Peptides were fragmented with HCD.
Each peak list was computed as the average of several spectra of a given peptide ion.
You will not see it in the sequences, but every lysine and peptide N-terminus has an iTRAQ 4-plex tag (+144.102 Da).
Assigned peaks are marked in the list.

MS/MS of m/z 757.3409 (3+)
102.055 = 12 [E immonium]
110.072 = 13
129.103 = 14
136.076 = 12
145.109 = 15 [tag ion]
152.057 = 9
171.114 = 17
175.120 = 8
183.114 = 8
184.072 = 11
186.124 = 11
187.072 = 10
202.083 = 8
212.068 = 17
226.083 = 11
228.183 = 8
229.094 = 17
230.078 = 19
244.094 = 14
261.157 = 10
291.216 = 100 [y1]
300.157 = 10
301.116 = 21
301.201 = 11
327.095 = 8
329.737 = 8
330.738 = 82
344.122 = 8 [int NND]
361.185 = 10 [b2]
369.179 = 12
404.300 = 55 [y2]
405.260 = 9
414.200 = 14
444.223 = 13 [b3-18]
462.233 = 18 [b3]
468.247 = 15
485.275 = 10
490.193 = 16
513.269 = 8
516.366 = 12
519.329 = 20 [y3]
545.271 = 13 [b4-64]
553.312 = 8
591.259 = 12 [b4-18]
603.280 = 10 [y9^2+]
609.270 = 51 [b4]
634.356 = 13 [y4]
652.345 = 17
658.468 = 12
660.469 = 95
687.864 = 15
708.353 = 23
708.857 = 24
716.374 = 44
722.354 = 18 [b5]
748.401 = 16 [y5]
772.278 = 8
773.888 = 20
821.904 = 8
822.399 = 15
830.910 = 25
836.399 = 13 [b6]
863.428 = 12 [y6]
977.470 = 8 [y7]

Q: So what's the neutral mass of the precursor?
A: Neutral mass: 2269.001 Da; formula: (m/z − 1.00728) × 3.

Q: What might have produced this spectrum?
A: SETM[Oxidation]INNDNNNDNDDIK (99%)

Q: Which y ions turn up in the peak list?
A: y1, y2, y3, y4, y5, y6, y7 and y9.

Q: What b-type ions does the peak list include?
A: b2, b3, b4, b5 and b6.

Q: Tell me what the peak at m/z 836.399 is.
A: The peak at m/z 836.399 is assigned to b6, which represents the first 6 residues (SETMIN), charge 1+.